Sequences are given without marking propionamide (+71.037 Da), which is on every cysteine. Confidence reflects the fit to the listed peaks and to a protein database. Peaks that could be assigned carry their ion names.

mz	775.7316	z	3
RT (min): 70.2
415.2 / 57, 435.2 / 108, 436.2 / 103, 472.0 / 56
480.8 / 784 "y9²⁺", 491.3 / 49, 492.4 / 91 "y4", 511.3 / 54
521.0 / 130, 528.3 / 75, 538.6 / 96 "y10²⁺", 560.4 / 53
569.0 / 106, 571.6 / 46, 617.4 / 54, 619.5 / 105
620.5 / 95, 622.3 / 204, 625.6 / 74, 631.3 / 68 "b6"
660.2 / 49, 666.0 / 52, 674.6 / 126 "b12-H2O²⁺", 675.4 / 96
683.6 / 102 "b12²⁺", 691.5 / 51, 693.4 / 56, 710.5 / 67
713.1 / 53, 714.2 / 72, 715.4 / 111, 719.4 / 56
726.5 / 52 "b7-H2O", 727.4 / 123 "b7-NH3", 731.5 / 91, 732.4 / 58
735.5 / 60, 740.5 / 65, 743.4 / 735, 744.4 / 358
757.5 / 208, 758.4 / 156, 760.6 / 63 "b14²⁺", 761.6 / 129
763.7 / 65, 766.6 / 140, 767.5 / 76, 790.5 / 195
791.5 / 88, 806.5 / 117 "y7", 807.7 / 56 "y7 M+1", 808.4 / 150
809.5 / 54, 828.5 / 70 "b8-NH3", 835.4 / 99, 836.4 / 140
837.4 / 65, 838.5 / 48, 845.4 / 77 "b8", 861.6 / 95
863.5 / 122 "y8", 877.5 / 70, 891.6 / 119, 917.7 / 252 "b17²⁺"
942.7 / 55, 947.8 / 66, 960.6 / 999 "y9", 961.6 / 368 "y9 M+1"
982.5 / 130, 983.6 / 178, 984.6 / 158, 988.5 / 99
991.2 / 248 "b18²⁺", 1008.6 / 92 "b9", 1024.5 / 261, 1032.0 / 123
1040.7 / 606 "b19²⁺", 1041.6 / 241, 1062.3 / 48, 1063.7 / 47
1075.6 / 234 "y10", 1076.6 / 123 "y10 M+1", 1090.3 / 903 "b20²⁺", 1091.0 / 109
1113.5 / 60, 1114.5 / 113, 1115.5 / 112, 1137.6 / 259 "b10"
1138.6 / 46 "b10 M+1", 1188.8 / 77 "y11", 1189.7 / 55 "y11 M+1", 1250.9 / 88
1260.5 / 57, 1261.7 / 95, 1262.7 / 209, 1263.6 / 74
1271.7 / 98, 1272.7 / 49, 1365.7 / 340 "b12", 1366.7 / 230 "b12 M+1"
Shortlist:
1) IMSANNLTYELDPGSNIFVVK (confidence 99%)
Modified residues: none; Formula: C104H165N25O33S; Backbone bonds with an ion: 12 of 20; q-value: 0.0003; Precursor neutral mass: 2324.173 Da

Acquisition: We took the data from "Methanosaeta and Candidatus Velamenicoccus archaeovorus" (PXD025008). The peptides come from proteins digested with trypsin. Fragmentation: CID; instrument: LTQ Orbitrap Velos. Fragments were measured at unit resolution, so match them within 0.5 m/z.